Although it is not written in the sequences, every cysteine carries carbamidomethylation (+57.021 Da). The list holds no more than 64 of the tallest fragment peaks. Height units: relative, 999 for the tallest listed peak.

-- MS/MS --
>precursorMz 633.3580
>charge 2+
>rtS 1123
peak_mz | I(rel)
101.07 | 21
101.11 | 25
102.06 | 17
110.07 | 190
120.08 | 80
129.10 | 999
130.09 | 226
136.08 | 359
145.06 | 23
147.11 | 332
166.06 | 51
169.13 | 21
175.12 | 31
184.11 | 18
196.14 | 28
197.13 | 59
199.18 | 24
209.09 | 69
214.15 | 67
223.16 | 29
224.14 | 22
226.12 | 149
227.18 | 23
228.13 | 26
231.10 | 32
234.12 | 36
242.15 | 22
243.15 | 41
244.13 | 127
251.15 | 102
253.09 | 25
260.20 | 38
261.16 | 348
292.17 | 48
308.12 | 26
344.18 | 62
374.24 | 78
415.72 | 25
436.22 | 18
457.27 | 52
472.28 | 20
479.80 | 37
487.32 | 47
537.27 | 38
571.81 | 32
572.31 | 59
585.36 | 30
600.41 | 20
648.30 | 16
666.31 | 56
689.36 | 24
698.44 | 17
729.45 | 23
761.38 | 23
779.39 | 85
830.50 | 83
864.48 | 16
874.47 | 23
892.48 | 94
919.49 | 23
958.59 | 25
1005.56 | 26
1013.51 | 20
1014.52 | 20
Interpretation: SGYKTEILINK
Probability: 99%
Error: -1.0 ppm
Explained intensity: 73%
Bonds covered: 9 of 10
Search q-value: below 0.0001
Source protein: Membrane protein (VSAL_I1251, B6EJY9)
Precursor neutral mass: 1264.701 Da
Residues the ladder does not order: S1-G2
Matched peaks: 101.11: imm. K; 102.06: imm. E; 129.10: y1-H2O; 130.09: y1-NH3; 136.08: imm. Y; 145.06: b2; 147.11: y1; 199.18: internal-IL-CO; 227.18: internal-IL; 228.13: internal-IN; 231.10: internal-TE; 243.15: y2-H2O; 244.13: y2-NH3; 261.16: y2; 292.17: internal-YK; 308.12: b3; 344.18: internal-TEI; 374.24: y3; 436.22: b4; 457.27: internal-TEIL; 472.28: internal-KTEI; 479.80: y8^2; 487.32: y4; 537.27: b5; 600.41: y5; 648.30: b6-H2O; 666.31: b6; 729.45: y6; 761.38: b7-H2O; 779.39: b7; 830.50: y7; 864.48: a8; 874.47: b8-H2O; 892.48: b8; 958.59: y8; 1005.56: b9

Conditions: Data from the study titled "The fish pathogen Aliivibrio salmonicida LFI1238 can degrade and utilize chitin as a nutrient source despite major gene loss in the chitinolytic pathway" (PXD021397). Material from Aliivibrio salmonicida LFI1238 was analysed. Sample details: strain: LFI1238; medium: minimal medium with 1% beta-chitin as sole carbon source; time: mid-exponential phase. Proteolysis: trypsin. Fragmentation was carried out by HCD, with Q Exactive as the instrument.